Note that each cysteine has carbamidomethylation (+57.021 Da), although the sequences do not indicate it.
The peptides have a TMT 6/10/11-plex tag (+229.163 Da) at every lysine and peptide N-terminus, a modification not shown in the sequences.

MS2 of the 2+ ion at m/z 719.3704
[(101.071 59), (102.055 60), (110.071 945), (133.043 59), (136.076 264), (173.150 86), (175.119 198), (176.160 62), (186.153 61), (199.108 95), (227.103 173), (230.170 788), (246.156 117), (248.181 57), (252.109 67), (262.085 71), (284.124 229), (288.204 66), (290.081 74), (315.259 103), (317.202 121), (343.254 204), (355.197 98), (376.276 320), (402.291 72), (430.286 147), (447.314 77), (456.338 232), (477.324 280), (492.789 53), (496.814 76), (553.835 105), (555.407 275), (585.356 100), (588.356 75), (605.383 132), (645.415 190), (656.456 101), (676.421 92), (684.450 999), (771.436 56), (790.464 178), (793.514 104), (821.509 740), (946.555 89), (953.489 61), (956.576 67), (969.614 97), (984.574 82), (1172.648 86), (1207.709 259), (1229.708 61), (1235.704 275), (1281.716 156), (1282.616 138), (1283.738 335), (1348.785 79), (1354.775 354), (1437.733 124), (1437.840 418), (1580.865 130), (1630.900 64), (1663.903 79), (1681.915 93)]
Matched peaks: [(175.119, "y1"), (246.156, "y2"), (343.254, "b1"), (771.436, "b4"), (315.259, "a1"), (1437.733, "parent"), (101.071, "imm. Q"), (102.055, "imm. E"), (136.076, "imm. Y"), (230.170, "intact tag")]
Assignment: LNWQYEEAR
Conf.: high, 90%
Modified residues: only the fixed ones | Precursor error: +0.8 ppm | Matched intensity: 17% | Bonds covered: 4 of 8 | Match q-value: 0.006 | Protein match: Protein WWC3 (WWC3, Q9ULE0) | Position in protein: 358-366 | Protein's organism: Homo sapiens

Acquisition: Organism of origin: Homo sapiens. Conditions of this sample: material: esophageal biopsy; multiplexed: Barrett's esophagus, paired adjacent normal and non-Barrett's control biopsies. Enzyme: trypsin. MS/MS acquired on Q Exactive HF-X. Peaks come from MaxQuant's processed lists, in which most multiply charged fragments are given as 1+.